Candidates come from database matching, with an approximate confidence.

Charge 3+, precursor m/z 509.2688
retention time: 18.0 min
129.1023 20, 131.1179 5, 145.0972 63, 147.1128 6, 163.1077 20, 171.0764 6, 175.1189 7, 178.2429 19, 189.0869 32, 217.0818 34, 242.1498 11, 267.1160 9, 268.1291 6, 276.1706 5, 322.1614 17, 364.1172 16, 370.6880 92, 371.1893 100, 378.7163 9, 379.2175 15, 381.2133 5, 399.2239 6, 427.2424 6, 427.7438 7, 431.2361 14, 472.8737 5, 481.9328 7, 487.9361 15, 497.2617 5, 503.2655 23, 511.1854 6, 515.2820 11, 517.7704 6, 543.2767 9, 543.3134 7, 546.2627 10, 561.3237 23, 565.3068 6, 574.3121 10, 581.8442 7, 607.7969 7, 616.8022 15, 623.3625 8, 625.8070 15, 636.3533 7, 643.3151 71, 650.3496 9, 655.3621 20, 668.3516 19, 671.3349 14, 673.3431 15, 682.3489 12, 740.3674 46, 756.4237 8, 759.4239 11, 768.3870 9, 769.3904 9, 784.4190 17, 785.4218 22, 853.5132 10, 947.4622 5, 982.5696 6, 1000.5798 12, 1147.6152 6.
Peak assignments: no assignments
Peptide candidates: no reliable match

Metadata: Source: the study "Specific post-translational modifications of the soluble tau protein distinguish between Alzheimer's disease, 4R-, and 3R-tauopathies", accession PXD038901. Organism: Homo sapiens. Conditions of this sample: material: post mortem brain cortex. The proteins underwent trypsin digestion. The measurements used Orbitrap Fusion Lumos as the mass spectrometer and HCD for fragmentation.